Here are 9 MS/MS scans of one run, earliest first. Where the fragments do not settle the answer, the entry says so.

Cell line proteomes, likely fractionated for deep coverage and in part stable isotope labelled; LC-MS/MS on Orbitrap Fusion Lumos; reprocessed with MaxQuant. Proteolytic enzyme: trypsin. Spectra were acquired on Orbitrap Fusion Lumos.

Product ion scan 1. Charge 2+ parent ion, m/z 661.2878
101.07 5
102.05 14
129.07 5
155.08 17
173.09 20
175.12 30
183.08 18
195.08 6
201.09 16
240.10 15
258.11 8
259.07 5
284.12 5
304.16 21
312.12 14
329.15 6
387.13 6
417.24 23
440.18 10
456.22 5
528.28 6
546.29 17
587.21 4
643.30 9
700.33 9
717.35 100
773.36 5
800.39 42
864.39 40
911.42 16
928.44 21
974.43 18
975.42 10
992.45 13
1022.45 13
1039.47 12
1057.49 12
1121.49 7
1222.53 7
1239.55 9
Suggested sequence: EAEQM(ox)GNELER, probability 99%
PTMs: oxidation on M5
Monoisotopic mass: 1320.5616 Da
Cleavages seen: 8 of 10
Ion assignments: y6 717.35, y7-CH4SO 800.39, y7 864.39, y1 175.12, y3 417.24, y2 304.16, y8-CH4SO 928.44, a2 173.09, b2-H2O 183.08, y8-H2O 974.43, y4 546.29, b2 201.09, int(EQ-H2O) 240.10, b3-H2O 312.12, a1 102.05, y8 992.45, y9-CH4SO 1057.49, y8-NH3 975.42, b4-H2O 440.18, y6-NH3 700.33, y5-NH3 643.30, int(EQ) 258.11, y9 1121.49, int(AEQ) 329.15, y4-H2O 528.28, Q immonium 101.07, b5-H2O 587.21

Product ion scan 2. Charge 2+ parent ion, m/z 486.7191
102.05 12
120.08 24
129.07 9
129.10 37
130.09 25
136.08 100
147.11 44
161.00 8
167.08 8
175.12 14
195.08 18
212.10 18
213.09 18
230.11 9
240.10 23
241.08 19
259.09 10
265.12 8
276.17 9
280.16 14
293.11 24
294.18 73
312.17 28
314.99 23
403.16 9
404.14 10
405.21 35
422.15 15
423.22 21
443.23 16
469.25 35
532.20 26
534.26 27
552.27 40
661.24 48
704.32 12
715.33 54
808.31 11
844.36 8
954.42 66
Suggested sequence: QEYEEFK, probability 99%
PTMs: none
Monoisotopic mass: 971.4236 Da
Cleavages seen: 6 of 6
Ion assignments: Y immonium 136.08, y2 294.18, y5 715.33, b5-H2O 661.24, y1 147.11, y4 552.27, y1-H2O 129.10, y3-H2O 405.21, y4-H2O 534.26, b4-H2O 532.20, y1-NH3 130.09, int(EY) 293.11, F immonium 120.08, b2-H2O 240.10, y3 423.22, b2-NH3 241.08, int(EYE) 422.15, E immonium 102.05, b6-H2O 808.31, int(EE) 259.09, b3-NH3 404.14, a2 230.11, b3-H2O 403.16, y2-H2O 276.17, int(EY-CO) 265.12, y6 844.36

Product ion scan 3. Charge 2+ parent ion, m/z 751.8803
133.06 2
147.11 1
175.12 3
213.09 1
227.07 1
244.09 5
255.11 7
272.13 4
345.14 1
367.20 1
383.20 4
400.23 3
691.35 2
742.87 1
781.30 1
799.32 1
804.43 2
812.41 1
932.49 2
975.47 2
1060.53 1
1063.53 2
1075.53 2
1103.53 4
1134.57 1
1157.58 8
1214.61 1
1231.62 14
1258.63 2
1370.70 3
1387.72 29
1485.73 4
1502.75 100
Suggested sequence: DRPAMQLYQPGAR, probability 99%
PTMs: none
Monoisotopic mass: 1501.7460 Da
Cleavages seen: 10 of 12
Ion assignments: prec 1502.75, y12 1387.72, y11 1231.62, b2-NH3 255.11, b9 1103.53, y4-NH3 383.20, b2 272.13, y12-NH3 1370.70, y4 400.23, y1 175.12, y6 691.35, y8 932.49, y9 1063.53, y7 804.43, a9 1075.53, b8 975.47, prec-H2O^2 742.87, b7 812.41, y10 1134.57, y11-NH3 1214.61

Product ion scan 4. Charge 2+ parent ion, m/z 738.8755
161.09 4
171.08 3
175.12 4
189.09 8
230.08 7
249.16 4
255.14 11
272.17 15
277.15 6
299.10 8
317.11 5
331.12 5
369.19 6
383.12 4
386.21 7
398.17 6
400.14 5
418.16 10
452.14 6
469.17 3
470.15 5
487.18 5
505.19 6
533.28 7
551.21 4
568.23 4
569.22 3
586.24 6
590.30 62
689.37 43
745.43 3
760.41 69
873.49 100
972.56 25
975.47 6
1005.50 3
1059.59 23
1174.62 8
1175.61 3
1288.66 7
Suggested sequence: STNDSVLAVGFNPR, probability 99%
PTMs: none
Monoisotopic mass: 1475.7369 Da
Cleavages seen: 12 of 13
Ion assignments: y8 873.49, y7 760.41, y5 590.30, y6 689.37, y9 972.56, y10 1059.59, y2 272.17, y2-NH3 255.14, b4 418.16, int(NDS-H2O) 299.10, b2 189.09, y11 1174.62, int(ND) 230.08, y12 1288.66, y3 386.21, y4 533.28, b6-H2O 586.24, b5 505.19, y3-NH3 369.19, b4-H2O 400.14, int(NDS) 317.11, int(TND) 331.12, b5-H2O 487.18, y1 175.12, a2 161.09, b2-H2O 171.08

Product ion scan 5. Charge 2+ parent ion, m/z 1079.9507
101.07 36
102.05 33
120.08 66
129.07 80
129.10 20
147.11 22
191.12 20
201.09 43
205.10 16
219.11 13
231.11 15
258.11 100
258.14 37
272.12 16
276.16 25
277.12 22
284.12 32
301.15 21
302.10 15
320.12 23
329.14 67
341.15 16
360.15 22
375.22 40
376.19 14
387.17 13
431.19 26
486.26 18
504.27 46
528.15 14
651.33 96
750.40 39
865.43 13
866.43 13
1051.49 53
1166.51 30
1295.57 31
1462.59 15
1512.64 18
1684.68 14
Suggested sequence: GAEAFGDSEEDGEDVFEVEK, probability 99%
PTMs: none
Monoisotopic mass: 2157.8862 Da
Cleavages seen: 12 of 19
Ion assignments: b3 258.11, y5 651.33, b2 129.07, b4 329.14, F immonium 120.08, y9 1051.49, y4 504.27, int(AE) 201.09, y3 375.22, y6 750.40, y2-H2O 258.14, a2 101.07, E immonium 102.05, y11 1295.57, y10 1166.51, int(FGD) 320.12, y1 147.11, int(FE) 277.12, a4 301.15, y1-H2O 129.10, int(AF-CO) 191.12, y4-H2O 486.26, int(AEA) 272.12, int(FG) 205.10, int(EDG) 302.10, int(VFE) 376.19, int(AF) 219.11, y7 13C 866.43, y7 865.43

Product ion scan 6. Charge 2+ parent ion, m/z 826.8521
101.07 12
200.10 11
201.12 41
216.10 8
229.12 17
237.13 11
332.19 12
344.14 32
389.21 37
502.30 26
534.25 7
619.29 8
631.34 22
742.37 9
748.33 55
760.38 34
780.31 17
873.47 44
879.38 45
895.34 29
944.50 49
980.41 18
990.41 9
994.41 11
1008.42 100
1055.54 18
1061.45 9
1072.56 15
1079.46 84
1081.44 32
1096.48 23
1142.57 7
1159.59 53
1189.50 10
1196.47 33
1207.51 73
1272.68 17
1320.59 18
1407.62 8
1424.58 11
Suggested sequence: DIDLDSVDMDETER, probability 99%
PTMs: none
Monoisotopic mass: 1651.6883 Da
Cleavages seen: 8 of 13
Ion assignments: a2 201.12, y10 1196.47, b3 344.14, y9 1081.44, y7 895.34, b2 229.12, y6 780.31, y12 1424.58, y8 994.41, y4 534.25
Likely also present: VHSHSAEMEAQLSQALEELGGQK/3 at m/z 827.07, with b2 237.13, y3 332.19, y4 389.21, y5 502.30, b6 619.29, y6 631.34, b7 748.33, y7 760.38, y8 873.47, b8 879.38, y9 944.50, b9 1008.42, y10 1072.56, b10 1079.46, y11 1159.59, b11 1207.51, y12 1272.68, b12 1320.59, b13 1407.62

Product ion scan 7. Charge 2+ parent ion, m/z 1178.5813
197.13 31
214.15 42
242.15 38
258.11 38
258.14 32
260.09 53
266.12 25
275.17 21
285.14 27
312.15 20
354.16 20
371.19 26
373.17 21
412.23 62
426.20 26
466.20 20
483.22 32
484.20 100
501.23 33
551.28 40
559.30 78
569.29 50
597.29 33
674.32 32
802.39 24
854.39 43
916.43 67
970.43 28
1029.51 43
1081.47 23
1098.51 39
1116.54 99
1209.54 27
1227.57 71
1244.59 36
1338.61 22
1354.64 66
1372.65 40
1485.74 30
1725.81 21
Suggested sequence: QLSDGIQELQQSLNQDFHQK, probability 99%
PTMs: none
Monoisotopic mass: 2355.1455 Da
Cleavages seen: 13 of 19
Ion assignments: b5-NH3 484.20, y9 1116.54, y4 559.30, y10-NH3 1227.57, y7 916.43, y11-H2O 1354.64, y3 412.23, int(SDG) 260.09, b8-NH3 854.39, y8 1029.51, a2 214.15, y11 1372.65, int(QE) 258.11, b2 242.15, y10 1244.59, b6-NH3 597.29, b5 501.23, y5 674.32, y2-NH3 258.14, b5-H2O 483.22, y12 1485.74, int(FH) 285.14, int(IQE) 371.19, b4-H2O 426.20, int(HQ) 266.12, y6 802.39, y2 275.17, int(LSDG) 373.17, y14-NH3 1725.81, b3-NH3 312.15

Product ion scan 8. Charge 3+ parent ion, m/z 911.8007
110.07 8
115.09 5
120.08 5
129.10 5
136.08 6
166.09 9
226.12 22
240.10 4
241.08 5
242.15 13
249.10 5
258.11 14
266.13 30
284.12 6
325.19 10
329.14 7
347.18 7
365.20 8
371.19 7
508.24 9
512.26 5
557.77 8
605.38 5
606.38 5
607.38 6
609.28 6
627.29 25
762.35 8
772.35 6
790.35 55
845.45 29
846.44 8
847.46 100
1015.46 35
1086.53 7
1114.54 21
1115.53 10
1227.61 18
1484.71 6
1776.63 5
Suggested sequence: HQVFDYPQVLQEATFC(cam)VVLRGAR, probability 90%
PTMs: carbamidomethylation on C16
Monoisotopic mass: 2732.3857 Da
Cleavages seen: 9 of 22
Ion assignments: b6 790.35, b8 1015.46, b2 266.13, b5 627.29, int(PQ) 226.12, b9 1114.54, b10 1227.61, int(QE) 258.11, int(LQ) 242.15, int(PQV) 325.19, b8^2 508.24, a6 762.35, b9^2 557.77, H immonium 110.07, b3 365.20, b3-H2O 347.18, int(QEA) 329.14, int(LQE) 371.19, a9 1086.53, b12 1484.71, b5-H2O 609.28, Y immonium 136.08, b6-H2O 772.35, b4 512.26, b2-NH3 249.10, F immonium 120.08, int(QE-H2O) 240.10

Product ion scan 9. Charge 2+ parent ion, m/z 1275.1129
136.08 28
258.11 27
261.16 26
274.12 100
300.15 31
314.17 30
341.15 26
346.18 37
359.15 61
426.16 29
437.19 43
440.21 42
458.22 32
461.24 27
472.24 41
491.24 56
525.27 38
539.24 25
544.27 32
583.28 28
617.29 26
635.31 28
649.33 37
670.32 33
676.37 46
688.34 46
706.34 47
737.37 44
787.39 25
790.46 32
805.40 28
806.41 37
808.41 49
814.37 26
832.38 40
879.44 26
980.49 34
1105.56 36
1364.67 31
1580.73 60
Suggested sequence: EGAGELLEGISEGMAGLEGFGQELR, probability 60%
Ion assignments: y15 1580.73, y7 806.41, y10 1105.56, y13 1364.67, b5-H2O 426.16, b3 258.11, b6-H2O 539.24